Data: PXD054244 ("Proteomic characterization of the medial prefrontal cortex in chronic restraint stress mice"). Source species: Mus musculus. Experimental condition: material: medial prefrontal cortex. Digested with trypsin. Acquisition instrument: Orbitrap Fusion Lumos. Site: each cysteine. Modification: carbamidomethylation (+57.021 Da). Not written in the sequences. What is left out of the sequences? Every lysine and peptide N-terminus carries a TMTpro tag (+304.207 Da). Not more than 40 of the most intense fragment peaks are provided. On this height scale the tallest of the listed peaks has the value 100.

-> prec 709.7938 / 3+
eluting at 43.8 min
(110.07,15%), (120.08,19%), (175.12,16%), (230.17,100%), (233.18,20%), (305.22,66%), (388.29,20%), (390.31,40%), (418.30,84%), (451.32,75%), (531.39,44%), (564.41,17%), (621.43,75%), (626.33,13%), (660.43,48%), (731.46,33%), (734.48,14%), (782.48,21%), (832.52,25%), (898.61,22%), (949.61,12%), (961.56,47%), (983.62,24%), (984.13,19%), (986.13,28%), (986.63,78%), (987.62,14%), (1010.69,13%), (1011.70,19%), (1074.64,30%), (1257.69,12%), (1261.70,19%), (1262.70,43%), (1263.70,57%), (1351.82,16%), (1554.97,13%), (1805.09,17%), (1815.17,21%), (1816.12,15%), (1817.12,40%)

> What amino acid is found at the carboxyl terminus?
Lysine, symbol K.

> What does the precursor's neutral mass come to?
M = (m/z − 1.00728) × 3 = 2126.360 Da.

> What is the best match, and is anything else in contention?
LLEATELKGIK
Estimated probability: 0.99
Runners-up: none

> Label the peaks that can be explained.
intact tag at 305.22, a1 at 390.31, b1 at 418.30, y1 at 451.32, b2 at 531.39, y2 at 564.41, y3 at 621.43, b3 at 660.43, b4 at 731.46, y8^2 at 734.48, b9^2 at 782.48, b5 at 832.52, b6 at 961.56, b7 at 1074.64

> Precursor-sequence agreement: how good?
By calculation the m/z is 709.7905, which means an error of +4.7 ppm.

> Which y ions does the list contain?
y1, y2, y3 and y8.